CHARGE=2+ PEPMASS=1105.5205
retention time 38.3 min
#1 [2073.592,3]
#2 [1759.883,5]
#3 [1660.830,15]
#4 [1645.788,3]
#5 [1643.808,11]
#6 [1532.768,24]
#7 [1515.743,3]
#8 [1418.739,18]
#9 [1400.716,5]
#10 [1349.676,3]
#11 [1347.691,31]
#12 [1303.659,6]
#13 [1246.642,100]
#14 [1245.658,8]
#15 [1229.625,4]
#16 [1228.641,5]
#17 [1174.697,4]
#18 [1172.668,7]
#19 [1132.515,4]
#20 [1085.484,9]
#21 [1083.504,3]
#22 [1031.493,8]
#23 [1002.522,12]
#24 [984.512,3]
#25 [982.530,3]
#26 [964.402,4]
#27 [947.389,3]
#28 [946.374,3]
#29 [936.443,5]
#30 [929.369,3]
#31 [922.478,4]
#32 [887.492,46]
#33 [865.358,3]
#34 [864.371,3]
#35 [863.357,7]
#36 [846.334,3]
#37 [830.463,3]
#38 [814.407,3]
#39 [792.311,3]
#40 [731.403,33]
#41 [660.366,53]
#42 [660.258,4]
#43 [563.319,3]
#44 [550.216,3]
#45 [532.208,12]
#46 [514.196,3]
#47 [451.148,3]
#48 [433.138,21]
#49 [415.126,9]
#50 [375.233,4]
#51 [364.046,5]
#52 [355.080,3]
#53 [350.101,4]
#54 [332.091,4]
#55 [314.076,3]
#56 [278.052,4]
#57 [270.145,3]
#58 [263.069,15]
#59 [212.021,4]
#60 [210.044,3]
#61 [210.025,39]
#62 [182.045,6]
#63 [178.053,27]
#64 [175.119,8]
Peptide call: DM(+15.99)STVQNATPFN(+0.98)GVAPSTTVR, 99%
Modifications: oxidation on M2 and deamidation on N12
Molecular formula: C92H148N26O35S
Error: -2.6 ppm
Matched intensity: 71%
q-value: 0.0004
Order not shown by the fragments: D1-M2, P10-F11, S17-T18, T19-V20
Assigned peaks: {"y1": 175.119, "b2": 263.069, "int. ATP": 270.145, "b3-H2O": 332.091, "b3": 350.101, "y3": 375.233, "b4-H2O": 433.138, "b4": 451.148, "b5-H2O": 532.208, "b5": 550.216, "y5": 563.319, "b6-H2O": 660.258, "y6": 660.366, "y7": 731.403, "b7": 792.311, "y8": 830.463, "b8-NH3": 846.334, "b8": 863.357, "y9": 887.492, "b9": 964.402, "y10-H2O": 984.512, "y10": 1002.522, "y12-H2O": 1228.641, "y12-NH3": 1229.625, "y12": 1246.642, "y13": 1347.691, "y14-H2O": 1400.716, "y14": 1418.739, "y15-NH3": 1515.743, "y15": 1532.768, "y16-NH3": 1643.808, "y16": 1660.830, "y17": 1759.883}

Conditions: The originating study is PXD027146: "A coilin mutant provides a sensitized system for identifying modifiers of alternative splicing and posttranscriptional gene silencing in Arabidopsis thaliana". Sample species: Arabidopsis thaliana. The sample: strain: Col-0; material: seedlings; time: 2 weeks old. The peptides result from digestion with trypsin. Peptides were fragmented with HCD and the spectra were recorded on Q Exactive.